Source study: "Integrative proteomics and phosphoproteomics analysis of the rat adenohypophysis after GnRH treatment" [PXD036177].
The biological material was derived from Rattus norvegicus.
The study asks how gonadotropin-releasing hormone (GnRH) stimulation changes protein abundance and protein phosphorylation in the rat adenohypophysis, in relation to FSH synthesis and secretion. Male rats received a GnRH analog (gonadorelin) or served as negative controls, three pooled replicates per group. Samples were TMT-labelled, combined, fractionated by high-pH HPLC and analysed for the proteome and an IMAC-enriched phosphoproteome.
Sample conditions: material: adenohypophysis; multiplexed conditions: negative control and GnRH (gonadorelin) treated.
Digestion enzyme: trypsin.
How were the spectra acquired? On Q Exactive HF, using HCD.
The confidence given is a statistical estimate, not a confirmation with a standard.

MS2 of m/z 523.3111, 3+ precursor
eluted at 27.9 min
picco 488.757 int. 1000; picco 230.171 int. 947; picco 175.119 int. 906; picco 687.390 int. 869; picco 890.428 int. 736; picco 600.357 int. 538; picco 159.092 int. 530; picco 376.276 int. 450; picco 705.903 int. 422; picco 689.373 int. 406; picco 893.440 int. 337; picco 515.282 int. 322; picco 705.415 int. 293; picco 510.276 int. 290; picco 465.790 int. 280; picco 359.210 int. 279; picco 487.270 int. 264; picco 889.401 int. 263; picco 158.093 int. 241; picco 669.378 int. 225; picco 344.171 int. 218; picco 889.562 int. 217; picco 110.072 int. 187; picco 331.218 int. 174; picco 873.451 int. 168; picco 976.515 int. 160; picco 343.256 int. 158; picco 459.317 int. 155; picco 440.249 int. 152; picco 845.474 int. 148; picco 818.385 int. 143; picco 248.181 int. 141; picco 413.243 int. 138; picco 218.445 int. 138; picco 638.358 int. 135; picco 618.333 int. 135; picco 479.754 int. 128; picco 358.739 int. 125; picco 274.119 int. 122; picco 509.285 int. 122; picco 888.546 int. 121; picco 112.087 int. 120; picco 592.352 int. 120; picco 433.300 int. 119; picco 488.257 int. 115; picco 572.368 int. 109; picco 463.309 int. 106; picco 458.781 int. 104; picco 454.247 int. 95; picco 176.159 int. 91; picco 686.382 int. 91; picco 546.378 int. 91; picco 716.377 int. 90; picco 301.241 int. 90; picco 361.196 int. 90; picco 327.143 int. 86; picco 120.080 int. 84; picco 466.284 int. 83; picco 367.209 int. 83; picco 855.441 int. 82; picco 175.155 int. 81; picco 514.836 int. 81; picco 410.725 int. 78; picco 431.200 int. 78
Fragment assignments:
mz,ion
376.276,y1 +K[TMT6plex]
638.358,y3 +MM
358.739,b2++ +[TMT6plex]-K[TMT6plex]E
465.790,b4++ +VD
230.171,cleaved tag
Best match: [TMT6plex]-K[TMT6plex]EVDMMK[TMT6plex]
How sure: moderate, 80%
Measured neutral mass: 1566.911 Da